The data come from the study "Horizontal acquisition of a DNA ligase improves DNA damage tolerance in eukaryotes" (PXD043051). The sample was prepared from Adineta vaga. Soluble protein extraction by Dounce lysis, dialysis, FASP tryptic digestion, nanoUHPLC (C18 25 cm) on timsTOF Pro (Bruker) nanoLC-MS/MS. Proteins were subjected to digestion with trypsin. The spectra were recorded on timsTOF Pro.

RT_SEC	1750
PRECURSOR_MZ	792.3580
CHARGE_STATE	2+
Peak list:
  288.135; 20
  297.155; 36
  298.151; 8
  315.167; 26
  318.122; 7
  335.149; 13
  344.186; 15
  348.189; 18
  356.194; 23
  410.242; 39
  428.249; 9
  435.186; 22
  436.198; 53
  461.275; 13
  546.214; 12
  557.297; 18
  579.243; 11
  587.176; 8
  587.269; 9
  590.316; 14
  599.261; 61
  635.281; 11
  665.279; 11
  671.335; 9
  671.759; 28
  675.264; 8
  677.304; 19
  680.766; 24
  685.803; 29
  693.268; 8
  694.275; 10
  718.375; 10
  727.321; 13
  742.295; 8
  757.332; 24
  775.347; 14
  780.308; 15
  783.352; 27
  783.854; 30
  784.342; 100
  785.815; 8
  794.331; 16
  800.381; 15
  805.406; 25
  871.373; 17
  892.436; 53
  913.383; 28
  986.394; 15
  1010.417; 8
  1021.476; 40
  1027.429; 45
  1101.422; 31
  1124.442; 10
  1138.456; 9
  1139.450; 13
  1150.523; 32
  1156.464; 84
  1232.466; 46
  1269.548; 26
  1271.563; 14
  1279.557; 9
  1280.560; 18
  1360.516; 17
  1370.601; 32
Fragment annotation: -
Leading candidate: no peptide assigned
Observed mass: 1582.701 Da